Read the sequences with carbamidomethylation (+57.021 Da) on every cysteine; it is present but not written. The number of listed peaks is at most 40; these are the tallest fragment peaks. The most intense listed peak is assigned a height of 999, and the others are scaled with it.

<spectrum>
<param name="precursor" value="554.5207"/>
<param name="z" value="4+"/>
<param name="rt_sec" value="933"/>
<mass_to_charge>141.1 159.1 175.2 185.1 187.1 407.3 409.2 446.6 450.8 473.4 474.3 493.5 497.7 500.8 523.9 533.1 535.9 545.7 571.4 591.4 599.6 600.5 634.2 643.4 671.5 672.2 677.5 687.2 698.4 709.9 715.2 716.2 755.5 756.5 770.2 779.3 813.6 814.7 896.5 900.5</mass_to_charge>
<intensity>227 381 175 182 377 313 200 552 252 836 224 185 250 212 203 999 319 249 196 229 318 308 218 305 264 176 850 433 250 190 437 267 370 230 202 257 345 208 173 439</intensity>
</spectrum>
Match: ADEQRDQSSGAAVSPKDPATGK, 99%
Mods: none
Error: +1.1 ppm
Matched intensity: 49%
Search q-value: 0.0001
Residues whose order the peaks leave open: A1-D2, E3-D6, S9-G10, A12-V13, P15-D17, P18-K22
Interpreted peaks: 159.1 a2, 187.1 b2, 407.3 y8++, 450.8 y9++, 473.4 y5, 474.3 y5 isotope, 535.9 y11++, 571.4 y12++, 643.4 y14++, 677.5 y20+++, 687.2 y15++, 698.4 y7-H2O or b6-NH3, 715.2 b6, 716.2 b6 isotope, 813.6 y8, 900.5 y9

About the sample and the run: The sample under study is from Methylorubrum extorquens PA1. Enzymatic digestion was performed using trypsin. The peptide ions were fragmented by HCD; the mass spectrometer was Orbitrap Fusion. Expect fragment mass errors of up to 0.5 m/z.